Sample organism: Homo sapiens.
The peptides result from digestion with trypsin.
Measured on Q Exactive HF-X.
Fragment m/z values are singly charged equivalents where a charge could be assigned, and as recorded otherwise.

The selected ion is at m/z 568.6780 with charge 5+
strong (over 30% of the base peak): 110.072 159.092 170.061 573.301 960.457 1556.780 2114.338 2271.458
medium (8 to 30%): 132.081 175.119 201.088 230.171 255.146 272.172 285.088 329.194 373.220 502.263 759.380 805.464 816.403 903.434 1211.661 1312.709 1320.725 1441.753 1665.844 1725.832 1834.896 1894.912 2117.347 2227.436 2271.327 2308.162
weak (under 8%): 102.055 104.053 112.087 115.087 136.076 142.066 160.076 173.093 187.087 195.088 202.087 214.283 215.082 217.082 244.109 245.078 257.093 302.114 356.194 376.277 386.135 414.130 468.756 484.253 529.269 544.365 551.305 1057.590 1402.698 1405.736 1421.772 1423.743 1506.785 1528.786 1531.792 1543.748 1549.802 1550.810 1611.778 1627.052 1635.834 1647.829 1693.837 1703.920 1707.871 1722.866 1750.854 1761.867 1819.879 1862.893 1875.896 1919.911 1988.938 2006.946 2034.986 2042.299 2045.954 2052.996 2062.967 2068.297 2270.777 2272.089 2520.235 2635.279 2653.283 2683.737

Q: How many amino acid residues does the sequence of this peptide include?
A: The peptide has 23 residues.

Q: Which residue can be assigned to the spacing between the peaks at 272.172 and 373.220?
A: A residue mass of 101.048, that of threonine (T), matches the observed gap of 101.048.

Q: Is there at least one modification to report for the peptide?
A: Yes, it bears a TMT 6/10/11-plex tag on K6.

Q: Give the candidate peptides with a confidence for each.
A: WDETPK(tmt)TERDTPGHGSGWAETPR - 99%

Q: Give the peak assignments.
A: {"175.12": "y1", "272.17": "y2", "373.22": "y3", "502.26": "y4", "573.30": "y5", "759.38": "y6", "816.40": "y7", "903.43": "y8", "960.46": "y9", "2308.16": "y19", "2653.28": "y22", "302.11": "b2", "255.15": "y2-NH3", "356.19": "y3-NH3", "484.25": "y4-H2O", "2520.24": "y21-H2O", "2635.28": "y22-H2O", "1725.83": "b13-NH3", "1862.89": "b14-NH3", "1919.91": "b15-NH3", "2006.95": "b16-NH3", "2062.97": "b17-H2O", "102.06": "imm(E)", "110.07": "imm(H)", "112.09": "imm(R-NH3)", "159.09": "imm(W)", "230.17": "tag ion"}

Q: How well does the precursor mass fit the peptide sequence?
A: The theoretical value, m/z 568.6778, yields a relative error of +0.4 ppm.